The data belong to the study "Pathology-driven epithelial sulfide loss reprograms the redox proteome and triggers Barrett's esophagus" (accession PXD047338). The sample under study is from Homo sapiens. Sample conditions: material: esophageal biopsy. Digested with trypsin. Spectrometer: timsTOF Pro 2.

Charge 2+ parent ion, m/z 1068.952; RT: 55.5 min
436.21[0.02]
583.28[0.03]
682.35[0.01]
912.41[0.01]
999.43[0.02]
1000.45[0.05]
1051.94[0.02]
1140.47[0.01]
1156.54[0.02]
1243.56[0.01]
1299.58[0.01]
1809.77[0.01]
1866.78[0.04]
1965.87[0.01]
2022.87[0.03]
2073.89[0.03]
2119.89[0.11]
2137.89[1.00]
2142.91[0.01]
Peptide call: N[+0.9840]GVGTSSSM[+15.9949]GSGVSDDVFSSSR (35%); else something unlisted (65%)
Measured neutral mass: 2135.889 Da
Labelled peaks: y4 = 436.21 | y5 = 583.28 | y6 = 682.35 | y8 = 912.41 | y9 = 999.43 | y13 = 1299.58